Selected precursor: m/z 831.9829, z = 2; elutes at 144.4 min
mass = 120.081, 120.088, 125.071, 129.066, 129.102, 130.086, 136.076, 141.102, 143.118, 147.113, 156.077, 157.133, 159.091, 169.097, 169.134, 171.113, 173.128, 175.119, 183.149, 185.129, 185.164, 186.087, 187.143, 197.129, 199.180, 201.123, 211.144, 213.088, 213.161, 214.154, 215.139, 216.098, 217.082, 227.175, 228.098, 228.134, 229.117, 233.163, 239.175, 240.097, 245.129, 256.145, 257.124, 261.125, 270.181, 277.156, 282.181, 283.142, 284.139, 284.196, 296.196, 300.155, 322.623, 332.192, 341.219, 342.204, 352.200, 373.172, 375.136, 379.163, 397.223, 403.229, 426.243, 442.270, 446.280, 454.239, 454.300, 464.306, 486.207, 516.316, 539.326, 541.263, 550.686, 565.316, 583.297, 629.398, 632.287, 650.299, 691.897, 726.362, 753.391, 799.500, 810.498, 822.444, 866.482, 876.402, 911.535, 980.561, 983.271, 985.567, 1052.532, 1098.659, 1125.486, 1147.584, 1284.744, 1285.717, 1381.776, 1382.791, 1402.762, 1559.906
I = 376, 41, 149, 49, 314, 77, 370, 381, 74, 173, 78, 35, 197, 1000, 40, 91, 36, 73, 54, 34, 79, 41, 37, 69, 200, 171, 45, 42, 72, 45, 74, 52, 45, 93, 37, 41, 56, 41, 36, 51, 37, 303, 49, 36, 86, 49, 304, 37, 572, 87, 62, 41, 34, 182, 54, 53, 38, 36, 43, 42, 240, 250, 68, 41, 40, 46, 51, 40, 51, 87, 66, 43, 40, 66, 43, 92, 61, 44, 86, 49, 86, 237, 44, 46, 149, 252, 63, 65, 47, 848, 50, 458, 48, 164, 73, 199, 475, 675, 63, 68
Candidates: {"PALPWLGEGLLLAGGAK": "99%"}
Modified residues: none
Calculated mass: 1661.9505 Da
Precursor mass error: +0.5 ppm
Explained intensity: 63%
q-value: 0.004
Observed mass: 1661.951 Da
Peak assignments:
y1 147.11
y4 332.19
y5 403.23
y6 516.32
y7 629.40
y9 799.50
y11 985.57
y12 1098.66
y14 1381.78
b2 169.10
b3 282.18
b5 565.32
y1-H2O 129.10
y1-NH3 130.09
y2-NH3 201.12
a2 141.10
int. AG 129.07
int. LG-CO 143.12
int. AL-CO 157.13
int. LG 171.11
int. LP-CO 183.15
int. AL 185.13
int. AGG 186.09
int. LL-CO 199.18
int. LP 211.14
int. LL 227.18
int. PW-CO 256.15
int. AGGA 257.12
int. PW 284.14
int. GLL 284.20
int. LGE 300.16
int. LPW 397.22
imm(W) 159.09
y14 iso1 1382.79

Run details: The sample derives from Mytilus edulis. Protein digestion was performed with trypsin. The instrument in this experiment was Q Exactive.